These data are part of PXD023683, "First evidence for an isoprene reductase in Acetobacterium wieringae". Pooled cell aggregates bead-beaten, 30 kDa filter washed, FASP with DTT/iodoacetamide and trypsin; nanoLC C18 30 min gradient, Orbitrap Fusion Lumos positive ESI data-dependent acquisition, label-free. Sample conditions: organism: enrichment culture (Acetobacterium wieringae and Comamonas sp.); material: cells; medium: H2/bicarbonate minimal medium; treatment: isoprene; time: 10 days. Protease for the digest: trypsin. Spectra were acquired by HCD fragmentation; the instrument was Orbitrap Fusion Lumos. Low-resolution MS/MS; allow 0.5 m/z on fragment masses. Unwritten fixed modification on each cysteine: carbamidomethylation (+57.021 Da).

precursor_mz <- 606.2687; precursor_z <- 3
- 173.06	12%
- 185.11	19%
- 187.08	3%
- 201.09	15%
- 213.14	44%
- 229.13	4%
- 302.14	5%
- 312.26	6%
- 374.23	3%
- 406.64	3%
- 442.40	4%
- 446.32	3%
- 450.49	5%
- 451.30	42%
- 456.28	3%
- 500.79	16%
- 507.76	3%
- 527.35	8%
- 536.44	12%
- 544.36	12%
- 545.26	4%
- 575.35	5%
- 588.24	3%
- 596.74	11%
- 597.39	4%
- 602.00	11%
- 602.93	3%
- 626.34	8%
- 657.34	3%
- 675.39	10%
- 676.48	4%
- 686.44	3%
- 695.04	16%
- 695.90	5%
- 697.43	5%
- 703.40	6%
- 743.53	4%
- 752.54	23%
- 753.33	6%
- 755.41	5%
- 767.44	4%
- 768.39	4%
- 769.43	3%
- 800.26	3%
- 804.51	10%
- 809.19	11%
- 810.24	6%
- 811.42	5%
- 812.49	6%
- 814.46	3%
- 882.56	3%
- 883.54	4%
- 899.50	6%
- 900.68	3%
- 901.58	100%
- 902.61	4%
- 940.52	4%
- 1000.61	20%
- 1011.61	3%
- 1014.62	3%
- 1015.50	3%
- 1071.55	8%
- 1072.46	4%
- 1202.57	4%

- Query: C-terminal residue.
  Arginine, written R.

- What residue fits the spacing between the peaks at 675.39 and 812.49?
  Peak-to-peak difference 137.10; matches histidine (H), residue mass 137.06.

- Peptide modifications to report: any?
  Modifications to report: none.

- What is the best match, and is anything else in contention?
  AEIDGEMGDSHMGLQAR
Posterior probability: 0.99

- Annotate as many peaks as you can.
  a_2	173.06
b_2	201.09
y_2-NH3	229.13
y_3	374.23
y_9++	507.76
y_5-NH3 or y_10-H2O++	527.35
y_10++	536.44
y_5	544.36
y_5 iso1	545.26
y_11++	602.00
y_6	675.39
y_6 iso1	676.48
y_13++	695.04
y_14++	752.54
y_15++	809.19
y_7	812.49
y_8	899.50
y_8 iso1	900.68
y_9	1014.62
y_10	1071.55
y_10 iso1	1072.46
y_11	1202.57

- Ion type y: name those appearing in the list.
  y3, y5, y6, y7, y8, y9, y10, y11, y13, y14 and y15.

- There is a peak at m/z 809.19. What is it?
  The signal at m/z 809.19 corresponds to y_15++, namely the last 15 residues (IDGEMGDSHMGLQAR), charge 2+.

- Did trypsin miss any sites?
  Missed sites: 0.